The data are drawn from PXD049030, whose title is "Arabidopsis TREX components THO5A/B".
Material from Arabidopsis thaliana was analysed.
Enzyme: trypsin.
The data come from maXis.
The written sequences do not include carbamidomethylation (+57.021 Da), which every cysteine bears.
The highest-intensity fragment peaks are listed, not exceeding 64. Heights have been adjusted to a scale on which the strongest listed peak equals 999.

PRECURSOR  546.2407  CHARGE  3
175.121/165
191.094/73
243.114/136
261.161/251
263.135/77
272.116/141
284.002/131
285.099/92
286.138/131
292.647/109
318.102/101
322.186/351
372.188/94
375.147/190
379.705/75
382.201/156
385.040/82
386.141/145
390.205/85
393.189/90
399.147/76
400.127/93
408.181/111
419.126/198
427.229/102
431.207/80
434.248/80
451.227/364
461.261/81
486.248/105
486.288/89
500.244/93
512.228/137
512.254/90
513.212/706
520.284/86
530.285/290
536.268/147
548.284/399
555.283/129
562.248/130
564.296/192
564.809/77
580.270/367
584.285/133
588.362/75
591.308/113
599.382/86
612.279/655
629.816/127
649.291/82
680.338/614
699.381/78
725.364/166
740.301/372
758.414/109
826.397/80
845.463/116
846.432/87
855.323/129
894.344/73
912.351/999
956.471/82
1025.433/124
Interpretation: HM[+15.9949]N[+0.9840]LVLGDCEEFR
Estimated probability: 95%
Runners-up: none
PTMs: oxidation on M2 and deamidation on N3
Chemical formula: C68H105N19O24S2
Theoretical neutral mass: 1635.7021 Da
Bonds covered: 11 of 12
Neutral mass: 1635.700 Da
Interpreted peaks:
y1: 175.121
b2: 285.099
int LGD: 286.138
y2: 322.186
b3: 400.127
y3: 451.227
b4: 513.212
b5-CH4SO: 548.284
y4: 580.270
a5: 584.285
b5: 612.279
b6: 725.364
y5: 740.301
y6: 855.323
y7-H2O: 894.344
y7: 912.351
y8: 1025.433